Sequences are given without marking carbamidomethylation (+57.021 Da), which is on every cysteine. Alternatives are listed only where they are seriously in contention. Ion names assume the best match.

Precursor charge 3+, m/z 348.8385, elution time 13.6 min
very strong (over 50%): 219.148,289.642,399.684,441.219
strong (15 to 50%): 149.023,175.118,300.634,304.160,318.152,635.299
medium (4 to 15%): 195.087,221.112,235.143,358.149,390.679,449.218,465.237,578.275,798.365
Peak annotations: 175.118 [y1] | 195.087 [int(GH)] | 219.148 [a2] | 221.112 [y3²⁺] | 289.642 [y4²⁺] | 304.160 [y2] | 318.152 [y5²⁺] | 358.149 [int(YGH)] | 390.679 [y6-H2O²⁺] | 399.684 [y6²⁺] | 441.219 [y3] | 449.218 [y7²⁺] | 578.275 [y4] | 635.299 [y5] | 798.365 [y6]
Candidate: FVYGHHER 99%
Molecular formula: C48H65N15O12; Calculated monoisotopic mass: 1043.4937 Da; Matched intensity: 86%; Order taken from the database: none

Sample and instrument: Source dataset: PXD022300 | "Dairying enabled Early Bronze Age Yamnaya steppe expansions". Sample conditions: organism: Homo sapiens; material: dental calculus (ancient). The protease used was trypsin. The measurements were made on Q Exactive HF.